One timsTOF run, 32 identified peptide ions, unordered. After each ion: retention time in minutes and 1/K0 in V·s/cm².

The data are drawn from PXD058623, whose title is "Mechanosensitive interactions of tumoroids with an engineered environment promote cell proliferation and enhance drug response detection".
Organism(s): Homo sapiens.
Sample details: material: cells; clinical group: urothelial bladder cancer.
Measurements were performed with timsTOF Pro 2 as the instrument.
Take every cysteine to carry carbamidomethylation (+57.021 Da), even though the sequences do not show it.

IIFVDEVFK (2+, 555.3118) RT 37.6 min; 1/K0 = 0.865
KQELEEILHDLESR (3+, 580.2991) RT 35.4 min; 1/K0 = 0.822
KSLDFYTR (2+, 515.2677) RT 15.5 min; 1/K0 = 0.840
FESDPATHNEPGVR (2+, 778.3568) RT 10.3 min; 1/K0 = 0.969
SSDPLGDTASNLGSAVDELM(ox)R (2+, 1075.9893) RT 35.4 min; 1/K0 = 1.170
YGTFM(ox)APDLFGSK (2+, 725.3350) RT 33.9 min; 1/K0 = 0.962
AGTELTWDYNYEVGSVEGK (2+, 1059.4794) RT 32.4 min; 1/K0 = 1.176
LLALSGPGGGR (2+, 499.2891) RT 21.4 min; 1/K0 = 0.797
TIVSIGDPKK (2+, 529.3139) RT 13.5 min; 1/K0 = 0.844
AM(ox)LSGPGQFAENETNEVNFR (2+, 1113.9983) RT 27.8 min; 1/K0 = 1.182
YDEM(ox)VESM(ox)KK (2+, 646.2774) RT 5.8 min; 1/K0 = 0.894
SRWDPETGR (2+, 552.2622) RT 9.9 min; 1/K0 = 0.819
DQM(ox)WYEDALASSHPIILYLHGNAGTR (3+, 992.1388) RT 37.7 min; 1/K0 = 1.141
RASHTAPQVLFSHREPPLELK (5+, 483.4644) RT 22.8 min; 1/K0 = 0.786
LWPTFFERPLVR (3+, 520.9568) RT 36.8 min; 1/K0 = 0.822
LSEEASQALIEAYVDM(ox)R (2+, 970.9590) RT 36.4 min; 1/K0 = 1.098
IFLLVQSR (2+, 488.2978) RT 31.4 min; 1/K0 = 0.821
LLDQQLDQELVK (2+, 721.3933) RT 28.3 min; 1/K0 = 0.962
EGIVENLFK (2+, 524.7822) RT 32.8 min; 1/K0 = 0.824
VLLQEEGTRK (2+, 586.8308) RT 10.1 min; 1/K0 = 0.865
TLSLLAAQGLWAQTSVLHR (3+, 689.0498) RT 39.5 min; 1/K0 = 0.931
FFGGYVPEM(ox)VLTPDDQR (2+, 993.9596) RT 34.6 min; 1/K0 = 1.120
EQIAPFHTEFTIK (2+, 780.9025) RT 28.4 min; 1/K0 = 1.027
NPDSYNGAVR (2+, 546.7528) RT 9.0 min; 1/K0 = 0.809
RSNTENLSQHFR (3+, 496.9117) RT 9.7 min; 1/K0 = 0.786
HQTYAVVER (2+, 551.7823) RT 9.4 min; 1/K0 = 0.842
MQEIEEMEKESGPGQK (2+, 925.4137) RT 16.1 min; 1/K0 = 1.088
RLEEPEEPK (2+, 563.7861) RT 8.6 min; 1/K0 = 0.838
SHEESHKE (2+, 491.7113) RT 2.3 min; 1/K0 = 0.758
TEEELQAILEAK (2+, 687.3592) RT 32.6 min; 1/K0 = 0.947
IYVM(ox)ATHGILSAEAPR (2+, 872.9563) RT 23.0 min; 1/K0 = 1.118
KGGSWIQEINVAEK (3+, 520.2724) RT 26.3 min; 1/K0 = 0.769